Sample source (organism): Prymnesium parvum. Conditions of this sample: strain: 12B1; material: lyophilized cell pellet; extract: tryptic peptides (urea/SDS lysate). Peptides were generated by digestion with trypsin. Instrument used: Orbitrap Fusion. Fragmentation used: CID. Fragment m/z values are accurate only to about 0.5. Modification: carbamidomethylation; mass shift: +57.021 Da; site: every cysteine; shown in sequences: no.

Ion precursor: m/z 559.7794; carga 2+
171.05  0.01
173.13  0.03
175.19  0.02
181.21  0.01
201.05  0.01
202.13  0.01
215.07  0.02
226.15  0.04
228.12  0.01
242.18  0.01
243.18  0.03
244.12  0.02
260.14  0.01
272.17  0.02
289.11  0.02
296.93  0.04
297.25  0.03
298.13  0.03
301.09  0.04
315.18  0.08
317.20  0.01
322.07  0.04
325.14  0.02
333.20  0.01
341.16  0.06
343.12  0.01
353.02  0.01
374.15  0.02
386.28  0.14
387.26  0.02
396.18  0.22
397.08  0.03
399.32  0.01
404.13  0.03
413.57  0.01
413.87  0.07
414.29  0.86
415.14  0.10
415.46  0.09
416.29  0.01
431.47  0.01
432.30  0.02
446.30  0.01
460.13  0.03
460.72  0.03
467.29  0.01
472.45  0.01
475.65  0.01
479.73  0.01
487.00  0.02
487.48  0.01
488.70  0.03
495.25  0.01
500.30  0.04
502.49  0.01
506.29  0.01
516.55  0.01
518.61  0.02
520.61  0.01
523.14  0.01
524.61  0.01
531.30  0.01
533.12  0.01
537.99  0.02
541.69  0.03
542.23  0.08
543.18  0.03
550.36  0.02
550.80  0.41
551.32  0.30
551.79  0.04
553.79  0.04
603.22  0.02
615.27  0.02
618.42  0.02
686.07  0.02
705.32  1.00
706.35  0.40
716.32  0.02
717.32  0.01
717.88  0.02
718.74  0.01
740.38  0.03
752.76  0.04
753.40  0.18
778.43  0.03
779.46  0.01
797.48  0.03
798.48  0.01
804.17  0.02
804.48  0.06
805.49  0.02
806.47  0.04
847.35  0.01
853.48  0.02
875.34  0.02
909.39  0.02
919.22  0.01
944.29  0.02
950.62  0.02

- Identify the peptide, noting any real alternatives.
  AATAVPGNDFR
Posterior probability: 99%

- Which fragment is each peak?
  * 226.15 = b_3-H2O
* 297.25 = b_4-H2O
* 315.18 = b_4
* 322.07 = y_2
* 386.28 = a_5
* 396.18 = b_5-H2O
* 397.08 = b_5-H2O 13C
* 414.29 = b_5
* 415.14 = b_5 13C
* 550.80 = prec-H2O²⁺
* 705.32 = y_6
* 706.35 = y_6 13C
* 797.48 = b_9
* 798.48 = b_9 13C
* 804.48 = y_7
* 805.49 = y_7 13C

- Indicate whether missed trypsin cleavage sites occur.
  No.